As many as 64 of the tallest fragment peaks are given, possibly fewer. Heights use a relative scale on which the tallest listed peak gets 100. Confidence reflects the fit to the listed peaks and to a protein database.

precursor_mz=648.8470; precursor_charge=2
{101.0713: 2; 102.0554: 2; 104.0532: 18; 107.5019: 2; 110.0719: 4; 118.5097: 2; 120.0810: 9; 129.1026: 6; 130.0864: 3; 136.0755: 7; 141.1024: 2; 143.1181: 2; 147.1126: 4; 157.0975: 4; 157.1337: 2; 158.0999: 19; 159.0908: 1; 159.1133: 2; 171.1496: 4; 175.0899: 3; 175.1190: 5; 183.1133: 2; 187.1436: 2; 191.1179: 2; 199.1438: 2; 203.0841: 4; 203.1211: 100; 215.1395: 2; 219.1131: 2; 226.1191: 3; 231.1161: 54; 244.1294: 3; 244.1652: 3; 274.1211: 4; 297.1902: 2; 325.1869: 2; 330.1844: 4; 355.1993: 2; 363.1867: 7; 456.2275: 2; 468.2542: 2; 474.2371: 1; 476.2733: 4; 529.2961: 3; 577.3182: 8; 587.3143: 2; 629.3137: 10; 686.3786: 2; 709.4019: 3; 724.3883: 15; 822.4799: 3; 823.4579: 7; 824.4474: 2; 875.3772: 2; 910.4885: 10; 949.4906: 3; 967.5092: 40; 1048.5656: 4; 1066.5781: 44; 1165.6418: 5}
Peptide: MVVGSVFTLSEK
ID confidence: 99%
Modifications: none
Molecular formula: C58H97N13O18S
Monoisotopic mass: 1295.6795 Da
Explained intensity: 78%
Taxon: Paracoccus denitrificans
Residues the ladder does not order: S10-E11
Fragment ions:
mz,ion
102.0554,immonium E
104.0532,immonium M
120.0810,immonium F
129.1026,y(1)-H2O
130.0864,y(1)-NH3
147.1126,y(1)
157.0975,int. VG
171.1496,int. VV-CO
187.1436,int. TL-CO
199.1438,int. VV
203.1211,a(2)
215.1395,int. TL
226.1191,int. VGS-H2O
231.1161,b(2)
244.1294,int. VGS
330.1844,b(3)
363.1867,y(3)
456.2275,b(5)-H2O
474.2371,b(5)
476.2733,y(4)
577.3182,y(5)
724.3883,y(6)
823.4579,y(7)
910.4885,y(8)
949.4906,y(9)-H2O
967.5092,y(9)
1048.5656,y(10)-H2O
1066.5781,y(10)
1165.6418,y(11)

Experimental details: Sample organism: Paracoccus denitrificans SD1. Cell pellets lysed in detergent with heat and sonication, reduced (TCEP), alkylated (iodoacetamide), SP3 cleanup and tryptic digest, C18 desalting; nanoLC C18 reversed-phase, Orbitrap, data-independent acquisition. Conditions of this sample: material: cells. Digestion protease: trypsin. The measurements used Orbitrap Exploris 480 as the mass spectrometer and HCD for fragmentation.